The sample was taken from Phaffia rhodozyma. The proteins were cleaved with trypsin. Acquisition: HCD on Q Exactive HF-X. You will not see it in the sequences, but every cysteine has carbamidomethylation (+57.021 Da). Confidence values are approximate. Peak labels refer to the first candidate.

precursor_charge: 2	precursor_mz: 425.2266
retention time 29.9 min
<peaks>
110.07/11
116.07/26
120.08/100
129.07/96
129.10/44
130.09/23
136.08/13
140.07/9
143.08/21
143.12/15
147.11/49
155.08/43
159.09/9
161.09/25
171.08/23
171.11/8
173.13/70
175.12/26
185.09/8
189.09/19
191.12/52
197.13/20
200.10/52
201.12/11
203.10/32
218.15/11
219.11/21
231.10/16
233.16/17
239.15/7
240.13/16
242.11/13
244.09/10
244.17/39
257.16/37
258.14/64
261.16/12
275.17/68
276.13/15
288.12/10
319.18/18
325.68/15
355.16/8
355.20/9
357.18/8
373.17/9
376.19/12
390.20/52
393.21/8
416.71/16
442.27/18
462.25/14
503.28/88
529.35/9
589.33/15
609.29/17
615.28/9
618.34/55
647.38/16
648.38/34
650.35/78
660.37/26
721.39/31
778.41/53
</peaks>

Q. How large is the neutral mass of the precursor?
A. 848.439 Da, the result of (m/z minus 1.00728) times 2.

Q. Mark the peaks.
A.
F immonium: 120.08
b2: 129.07
y1-H2O: 129.10
y1-NH3: 130.09
y1: 147.11
int. AF-CO: 191.12
b3: 200.10
int. AF: 219.11
int. FL-CO: 233.16
int. DQ: 244.09
y2-H2O: 257.16
y2-NH3: 258.14
int. FL: 261.16
y2: 275.17
int. GAF: 276.13
y5++: 325.68
int. LDQ: 357.18
y3-NH3: 373.17
int. FLD: 376.19
y3: 390.20
prec-NH3++: 416.71
y4: 503.28
y5: 650.35
y6: 721.39
y7: 778.41

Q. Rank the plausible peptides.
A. AGAFLDQK [0.99]